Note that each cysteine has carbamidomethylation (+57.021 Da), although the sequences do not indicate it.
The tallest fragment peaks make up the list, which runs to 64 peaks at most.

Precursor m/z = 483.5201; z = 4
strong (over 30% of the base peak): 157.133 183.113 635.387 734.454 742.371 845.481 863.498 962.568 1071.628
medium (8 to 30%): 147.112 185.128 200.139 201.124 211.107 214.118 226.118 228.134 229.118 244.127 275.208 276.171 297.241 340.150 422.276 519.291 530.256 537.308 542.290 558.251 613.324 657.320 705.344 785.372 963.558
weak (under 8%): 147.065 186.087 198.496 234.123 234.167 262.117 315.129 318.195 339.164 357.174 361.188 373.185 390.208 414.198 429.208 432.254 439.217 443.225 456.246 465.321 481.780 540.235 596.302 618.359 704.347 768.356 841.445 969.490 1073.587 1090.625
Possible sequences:
1. AIDKNAEVQVEVVNFKK, 0.99
Elemental formula: C86H143N23O27; Calculated monoisotopic mass: 1930.0524 Da; Intensity explained: 71%; Bond coverage: 12 of 16; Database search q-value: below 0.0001; Organism: Sordaria macrospora
Annotation: 147.11: y1, 157.13: a2, 185.13: b2, 186.09: internal-NA, 200.14: internal-VQ-CO, 201.12: internal-ID-CO, 214.12: internal-VN, 228.13: internal-VQ, 229.12: internal-ID, 234.12: internal-NF-CO, 244.13: internal-DK, 262.12: internal-NF, 275.21: y2, 276.17: internal-FK, 315.13: internal-NAE, 318.20: y5(2+), 339.16: internal-EVQ-H2O, 357.17: internal-EVQ, 361.19: internal-VNF, 414.20: internal-NAEV, 422.28: y3, 429.21: internal-DKNA, 432.25: y7(2+), 443.23: internal-KNAE, 456.25: internal-EVQV, 481.78: y8(2+), 519.29: y4-NH3, 537.31: y9-NH3(2+), 542.29: b5, 596.30: b6-NH3, 613.32: b6, 618.36: y5-NH3, 635.39: y5, 734.45: y6, 742.37: b7, 841.45: b8, 845.48: y7-H2O, 863.50: y7, 962.57: y8, 969.49: b9, 1073.59: y9-NH3, 1090.63: y9

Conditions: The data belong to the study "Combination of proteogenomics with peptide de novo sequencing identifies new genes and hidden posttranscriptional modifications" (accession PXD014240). The specimen is from Sordaria macrospora. Sample details: strain: R19027 (wild type); genotype: wild type; genome: PRJNA391581; material: mycelium; time: 7 days; medium: BMM liquid medium; method: trypsin digestion, pH 8. The peptides come from proteins digested with trypsin.